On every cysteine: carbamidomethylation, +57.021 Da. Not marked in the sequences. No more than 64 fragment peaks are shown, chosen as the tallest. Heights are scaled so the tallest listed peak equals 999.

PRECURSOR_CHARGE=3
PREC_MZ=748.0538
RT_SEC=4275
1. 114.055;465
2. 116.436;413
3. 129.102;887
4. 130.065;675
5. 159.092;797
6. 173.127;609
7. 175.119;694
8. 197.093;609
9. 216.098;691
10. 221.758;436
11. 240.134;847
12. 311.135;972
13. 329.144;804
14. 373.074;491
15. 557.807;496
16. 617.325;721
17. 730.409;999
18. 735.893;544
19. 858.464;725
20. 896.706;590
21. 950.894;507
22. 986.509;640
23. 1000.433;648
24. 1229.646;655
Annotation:
175.119 → y1
617.325 → y5
730.409 → y6
858.464 → y7
557.807 → y9++
1229.646 → y10
735.893 → y12++
114.055 → b1
329.144 → b3
197.093 → b2-H2O
311.135 → b3-H2O
216.098 → int. TN
159.092 → imm. W
Likeliest peptide: [Acetyl]-ATNWGSLLQDKQQLEELAR
P(correct): 0.99
Modified residues: acetylation on the N-terminus
Calculated monoisotopic mass: 2241.1390 Da
Mass error: +0.3 ppm
Intensity explained: 58%
Bonds covered: 9 of 18
Protein match: Glutathione synthetase (GSS, P48637)
Location: 2-20
Neutral mass: 2241.140 Da

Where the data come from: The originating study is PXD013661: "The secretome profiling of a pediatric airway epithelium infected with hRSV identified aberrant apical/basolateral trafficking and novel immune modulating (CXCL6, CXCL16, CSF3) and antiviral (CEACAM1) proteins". Organism(s): Homo sapiens. Secretome of well-differentiated pediatric bronchial epithelial cultures was profiled after hRSV infection or mock infection. Apical and basolateral secretions were collected at 96 hours post-infection from cultures of three donors and compared by label-free proteomics. Experimental condition: material: well-differentiated pediatric bronchial epithelial cell culture secretome; time: 96 hours post-infection. The protein sample was treated with trypsin for digestion. MS instrument: Q Exactive | fragmentation: HCD.